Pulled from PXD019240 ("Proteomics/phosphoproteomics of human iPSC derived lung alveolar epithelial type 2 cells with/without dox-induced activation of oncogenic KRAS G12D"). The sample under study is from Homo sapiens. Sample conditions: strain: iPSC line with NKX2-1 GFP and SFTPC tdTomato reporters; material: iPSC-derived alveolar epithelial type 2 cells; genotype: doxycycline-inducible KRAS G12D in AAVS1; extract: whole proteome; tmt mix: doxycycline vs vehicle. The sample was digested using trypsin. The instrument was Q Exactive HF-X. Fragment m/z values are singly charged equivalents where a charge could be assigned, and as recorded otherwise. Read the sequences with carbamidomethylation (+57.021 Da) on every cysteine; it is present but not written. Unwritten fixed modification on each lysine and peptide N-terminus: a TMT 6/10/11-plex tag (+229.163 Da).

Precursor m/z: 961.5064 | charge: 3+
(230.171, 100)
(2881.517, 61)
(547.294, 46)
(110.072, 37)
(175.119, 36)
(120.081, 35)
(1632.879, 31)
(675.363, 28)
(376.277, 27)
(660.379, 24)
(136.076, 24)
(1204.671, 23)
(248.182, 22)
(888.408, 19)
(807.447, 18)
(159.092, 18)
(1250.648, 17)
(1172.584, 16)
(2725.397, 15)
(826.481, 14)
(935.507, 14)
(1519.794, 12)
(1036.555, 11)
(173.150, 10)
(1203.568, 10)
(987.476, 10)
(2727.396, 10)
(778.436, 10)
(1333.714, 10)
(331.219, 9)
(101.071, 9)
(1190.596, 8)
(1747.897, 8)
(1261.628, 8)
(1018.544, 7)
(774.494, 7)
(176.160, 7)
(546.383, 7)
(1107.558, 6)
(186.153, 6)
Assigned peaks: 230.171 intact tag, 547.294 b3, 175.119 y1, 120.081 immonium F, 1632.879 y12, 675.363 y6, 660.379 b4, 1204.671 y9, 807.447 b5, 159.092 immonium W, 1250.648 b9, 935.507 b6, 1519.794 y11, 1036.555 b7, 1333.714 y10, 331.219 b1, 101.071 immonium Q, 1747.897 y13, 1018.544 b7-H2O
Putative IDs:
#1 TTDIFQTVDLWEGKDMAAVQR: high, 99%
Mods: only the fixed ones
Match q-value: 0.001
Source protein: Transgelin-3 (TAGLN3, Q9UI15)
Stretches of unproven order: T2-D3, G13-D15, M16-Q20